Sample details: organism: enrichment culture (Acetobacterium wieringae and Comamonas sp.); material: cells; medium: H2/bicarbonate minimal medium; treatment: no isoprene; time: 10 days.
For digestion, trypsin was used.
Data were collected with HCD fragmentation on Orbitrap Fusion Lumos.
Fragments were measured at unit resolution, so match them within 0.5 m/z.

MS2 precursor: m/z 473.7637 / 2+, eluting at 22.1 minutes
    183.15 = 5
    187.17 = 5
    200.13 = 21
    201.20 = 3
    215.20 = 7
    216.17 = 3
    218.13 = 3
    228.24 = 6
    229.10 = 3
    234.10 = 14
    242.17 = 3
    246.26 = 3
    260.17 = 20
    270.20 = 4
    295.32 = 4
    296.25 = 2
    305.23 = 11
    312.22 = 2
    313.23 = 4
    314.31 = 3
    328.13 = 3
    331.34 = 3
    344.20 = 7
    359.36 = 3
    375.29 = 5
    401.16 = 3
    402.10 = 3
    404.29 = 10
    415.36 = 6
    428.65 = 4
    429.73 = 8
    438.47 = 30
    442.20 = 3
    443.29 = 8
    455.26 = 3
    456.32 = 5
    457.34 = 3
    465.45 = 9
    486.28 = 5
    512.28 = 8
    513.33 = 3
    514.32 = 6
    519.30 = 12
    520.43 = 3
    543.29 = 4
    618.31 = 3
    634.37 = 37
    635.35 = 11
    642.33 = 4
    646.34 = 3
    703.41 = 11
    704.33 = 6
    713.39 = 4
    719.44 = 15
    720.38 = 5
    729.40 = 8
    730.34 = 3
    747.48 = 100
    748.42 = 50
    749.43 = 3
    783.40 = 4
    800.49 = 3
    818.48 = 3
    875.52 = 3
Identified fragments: {"b2-NH3": 183.15, "b2": 200.13, "y2": 234.10, "y5²⁺": 260.17, "b3-H2O": 295.32, "y3": 305.23, "b3": 313.23, "y4": 404.29, "y8²⁺": 438.47, "y5": 519.30, "y5 iso1": 520.43, "b5": 543.29, "y6": 634.37, "y6 iso1": 635.35, "b6": 642.33, "b7": 713.39, "y7-H2O": 729.40, "y7": 747.48, "y7 iso1": 748.42, "b8-NH3": 783.40, "b8": 800.49, "y8": 875.52}
Suggested sequence: AKLDDVASK
Estimated probability: 99%
Also possible: nothing close
PTMs: none
Molecular formula: C40H71N11O15
Error: -0.3 ppm
Cleavages seen: 8 of 8
Measured neutral mass: 945.513 Da
Residues whose order the peaks leave open: none